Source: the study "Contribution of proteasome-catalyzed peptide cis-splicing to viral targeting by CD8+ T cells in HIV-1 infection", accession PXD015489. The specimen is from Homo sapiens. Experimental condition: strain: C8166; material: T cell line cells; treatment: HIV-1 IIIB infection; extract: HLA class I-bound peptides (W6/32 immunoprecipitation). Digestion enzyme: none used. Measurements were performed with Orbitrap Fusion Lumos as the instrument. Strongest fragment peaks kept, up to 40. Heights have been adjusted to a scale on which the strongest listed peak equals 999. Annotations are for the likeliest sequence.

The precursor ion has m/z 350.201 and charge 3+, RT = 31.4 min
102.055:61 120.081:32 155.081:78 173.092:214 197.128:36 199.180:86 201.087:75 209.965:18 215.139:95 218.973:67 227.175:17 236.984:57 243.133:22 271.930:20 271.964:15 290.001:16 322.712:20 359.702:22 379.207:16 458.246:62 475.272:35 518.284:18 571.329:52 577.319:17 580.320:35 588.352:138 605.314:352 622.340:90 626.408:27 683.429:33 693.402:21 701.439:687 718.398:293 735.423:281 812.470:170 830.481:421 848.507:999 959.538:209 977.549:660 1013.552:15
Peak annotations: y3 +RGF (379.207), y5 +SR (622.340), y6 +I (735.423), y7 +I (848.507), y8 +E (977.549), b2 +AE (201.087), y4-17 (518.284), y5-17 (605.314), y6-17 (718.398), y6-17^2+ (359.702), y8-18 (959.538), a2 (173.092), internal-II-28 (199.180), internal-EI-28 (215.139), internal-II (227.175), internal-EI (243.133), imm(E) (102.055), imm(F) (120.081)
Suggested sequence: AEIISRRGF (0.99)
Modified residues: none
Calculated monoisotopic mass: 1047.5825 Da
Matched intensity: 63%
Bond coverage: 5 of 8
Protein match: Double-stranded RNA-specific adenosine deaminase (ADAR, P55265)
Protein's organism: Homo sapiens
Observed mass: 1047.581 Da